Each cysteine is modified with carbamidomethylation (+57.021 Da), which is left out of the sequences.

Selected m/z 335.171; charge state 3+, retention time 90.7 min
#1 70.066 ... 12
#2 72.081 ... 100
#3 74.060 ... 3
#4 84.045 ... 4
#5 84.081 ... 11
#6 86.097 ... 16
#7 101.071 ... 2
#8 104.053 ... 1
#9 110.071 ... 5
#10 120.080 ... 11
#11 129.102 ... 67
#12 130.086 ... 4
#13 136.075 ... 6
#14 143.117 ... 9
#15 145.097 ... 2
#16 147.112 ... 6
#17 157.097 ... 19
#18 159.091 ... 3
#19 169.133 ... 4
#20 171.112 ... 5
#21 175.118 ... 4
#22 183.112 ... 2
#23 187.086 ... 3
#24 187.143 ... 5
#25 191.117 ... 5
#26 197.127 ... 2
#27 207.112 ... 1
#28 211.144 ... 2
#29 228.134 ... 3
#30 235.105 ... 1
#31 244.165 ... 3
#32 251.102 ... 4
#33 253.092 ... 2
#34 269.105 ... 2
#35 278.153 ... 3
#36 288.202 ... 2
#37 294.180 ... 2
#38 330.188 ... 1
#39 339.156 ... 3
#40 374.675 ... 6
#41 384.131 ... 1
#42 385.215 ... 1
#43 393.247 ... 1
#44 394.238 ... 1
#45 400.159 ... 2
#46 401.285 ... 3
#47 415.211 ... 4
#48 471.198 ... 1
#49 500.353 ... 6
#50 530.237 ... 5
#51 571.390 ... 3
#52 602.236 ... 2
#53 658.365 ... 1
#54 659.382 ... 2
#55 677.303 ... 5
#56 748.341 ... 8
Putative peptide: VGVAFDHMK
How sure: 0.99
Other possibilities: -
Calculated monoisotopic mass: 1002.4957 Da
Intensity explained: 73%
Bond coverage: 7 of 8
Observed mass: 1002.491 Da
Residues the ladder does not order: V1-G2
Fragment ions:
72.081	V immonium
74.060	y1^2
84.081	K-17 immonium
104.053	M immonium
110.071	H immonium
120.080	F immonium
129.102	a2
130.086	y1-17
143.117	VA-28 internal
147.112	y1
157.097	b2
171.112	VA internal
228.134	GVA internal
253.092	DH internal
269.105	HM internal
278.153	y2
339.156	y5^2
374.675	y6^2
384.131	DHM internal
400.159	FDH internal
415.211	y3
471.198	AFDH internal
530.237	y4
677.303	y5
748.341	y6

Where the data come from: The sample derives from Homo sapiens. Sample conditions: material: glioblastoma cell line cells. Note that fragmentation was by HCD.